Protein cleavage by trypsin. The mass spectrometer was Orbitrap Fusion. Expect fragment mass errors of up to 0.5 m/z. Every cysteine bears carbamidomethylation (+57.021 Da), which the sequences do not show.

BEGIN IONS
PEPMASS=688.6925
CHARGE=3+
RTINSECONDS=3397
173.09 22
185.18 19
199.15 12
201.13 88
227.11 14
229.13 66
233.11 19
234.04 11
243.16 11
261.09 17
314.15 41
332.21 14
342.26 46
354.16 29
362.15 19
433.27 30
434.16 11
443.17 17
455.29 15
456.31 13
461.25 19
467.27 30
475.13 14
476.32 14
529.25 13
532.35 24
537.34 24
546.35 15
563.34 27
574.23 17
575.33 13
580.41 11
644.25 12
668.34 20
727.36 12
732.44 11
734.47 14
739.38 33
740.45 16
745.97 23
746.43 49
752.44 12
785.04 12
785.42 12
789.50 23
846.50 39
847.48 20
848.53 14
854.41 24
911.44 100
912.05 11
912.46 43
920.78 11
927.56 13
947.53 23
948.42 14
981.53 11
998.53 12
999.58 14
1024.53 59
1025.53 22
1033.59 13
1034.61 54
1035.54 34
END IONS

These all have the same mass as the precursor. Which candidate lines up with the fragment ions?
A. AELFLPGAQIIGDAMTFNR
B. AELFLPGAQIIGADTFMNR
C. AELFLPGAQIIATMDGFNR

Choice A, AELFLPGAQIIGDAMTFNR. b and y ions matched to peaks: 13 for A, 11 for B and 11 for C.

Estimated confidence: 0.99
Peak assignments:
173.09: a2
201.13: b2
314.15: b3
433.27: a4
455.29: b9-H2O^2+
461.25: b4
537.34: y4
546.35: a5
668.34: y5
739.38: y6
740.45: y6 isotope
745.97: y14^2+
854.41: y7
911.44: y8
927.56: b9
1024.53: y9
1025.53: y9 isotope